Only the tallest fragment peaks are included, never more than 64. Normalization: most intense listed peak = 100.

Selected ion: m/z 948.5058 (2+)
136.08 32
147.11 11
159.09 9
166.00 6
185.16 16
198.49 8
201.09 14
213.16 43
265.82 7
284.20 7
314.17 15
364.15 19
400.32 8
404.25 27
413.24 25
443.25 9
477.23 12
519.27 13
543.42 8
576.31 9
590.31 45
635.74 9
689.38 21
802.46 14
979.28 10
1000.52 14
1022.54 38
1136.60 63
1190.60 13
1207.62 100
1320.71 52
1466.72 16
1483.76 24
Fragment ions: 147.11 [y_1]; 404.25 [y_4]; 519.27 [y_5]; 590.31 [y_6]; 802.46 [y_8]; 1022.54 [y_10]; 1136.60 [y_11]; 1320.71 [y_13]; 1483.76 [y_14]; 213.16 [b_2]; 284.20 [b_3]; 413.24 [b_4]; 576.31 [b_5]; 689.38 [b_6]; 1207.62 [b_11]; 1190.60 [b_11-NH3]; 185.16 [a_2]; 201.09 [int AE]; 314.17 [int LAE]; 364.15 [int AEY]; 477.23 [int LAEY]; 136.08 [Imm-Y]
Best candidate: VLAEYLANGYLVADSGLK [high]
PTMs: none
Elemental formula: C87H138N20O27
Theoretical neutral mass: 1895.0040 Da
Share of listed intensity explained: 86%
Protein: RRM domain-containing protein (SMACR_00702, A0A8S8ZWS9)
Protein positions: 107-124
Protein's organism: Sordaria macrospora
Neutral mass: 1894.997 Da
Stretches of unproven order: V1-L2, G9-Y10, S15-L17

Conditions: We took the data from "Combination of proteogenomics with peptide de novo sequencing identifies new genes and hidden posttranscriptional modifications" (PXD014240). Material from Sordaria macrospora was analysed. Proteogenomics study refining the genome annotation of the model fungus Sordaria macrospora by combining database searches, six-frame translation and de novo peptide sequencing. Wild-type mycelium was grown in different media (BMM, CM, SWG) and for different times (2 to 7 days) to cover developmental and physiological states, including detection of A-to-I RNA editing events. Experimental condition: strain: R19027 (wild type); genotype: wild type; genome: PRJNA391581; material: mycelium; time: 7 days; medium: BMM liquid medium; method: trypsin digestion, pH 8. For digestion, trypsin was used.